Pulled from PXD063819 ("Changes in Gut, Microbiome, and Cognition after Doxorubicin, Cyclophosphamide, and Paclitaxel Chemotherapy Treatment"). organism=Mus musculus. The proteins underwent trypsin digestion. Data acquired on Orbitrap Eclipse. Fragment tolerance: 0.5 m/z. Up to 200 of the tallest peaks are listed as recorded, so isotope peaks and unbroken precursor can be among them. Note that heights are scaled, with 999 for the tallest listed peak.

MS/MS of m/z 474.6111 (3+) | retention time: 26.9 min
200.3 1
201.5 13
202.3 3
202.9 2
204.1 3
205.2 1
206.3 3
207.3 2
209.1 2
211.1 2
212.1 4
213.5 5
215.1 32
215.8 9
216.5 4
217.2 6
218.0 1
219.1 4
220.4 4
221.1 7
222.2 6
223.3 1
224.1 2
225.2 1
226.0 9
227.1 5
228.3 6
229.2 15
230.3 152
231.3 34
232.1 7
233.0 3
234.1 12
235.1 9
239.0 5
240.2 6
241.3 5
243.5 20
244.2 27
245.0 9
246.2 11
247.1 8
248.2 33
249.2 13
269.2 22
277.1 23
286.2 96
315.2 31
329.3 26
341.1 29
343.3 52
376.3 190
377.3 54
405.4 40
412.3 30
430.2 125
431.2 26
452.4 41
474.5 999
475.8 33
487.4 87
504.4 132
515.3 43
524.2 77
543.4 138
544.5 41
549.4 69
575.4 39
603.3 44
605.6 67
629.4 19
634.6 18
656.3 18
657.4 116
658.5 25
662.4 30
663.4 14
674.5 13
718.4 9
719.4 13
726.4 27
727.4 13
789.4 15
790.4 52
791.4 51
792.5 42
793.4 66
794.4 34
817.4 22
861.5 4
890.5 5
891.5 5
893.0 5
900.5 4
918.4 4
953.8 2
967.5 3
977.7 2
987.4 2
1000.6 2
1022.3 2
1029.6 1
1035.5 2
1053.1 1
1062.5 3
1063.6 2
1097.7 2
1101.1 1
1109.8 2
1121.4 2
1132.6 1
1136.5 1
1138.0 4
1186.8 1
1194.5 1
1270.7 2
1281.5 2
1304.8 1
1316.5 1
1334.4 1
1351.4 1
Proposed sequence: (tmt)-ISLNC(cam)TQK(tmt)
Posterior probability: 99%
Lower-ranked matches: none found
Monoisotopic mass: 1420.8114 Da
Explained intensity: 30%
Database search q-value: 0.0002
Order not shown by the fragments: none
Annotation:
329.3: b4++
343.3: b1
376.3: y1
377.3: y1 13C
412.3: b2-H2O
430.2: b2
504.4: y2
524.2: b7++
543.4: b3
544.5: b3 13C
605.6: y3
657.4: b4
658.5: b4 13C
817.4: b5
861.5: y5-H2O
918.4: b6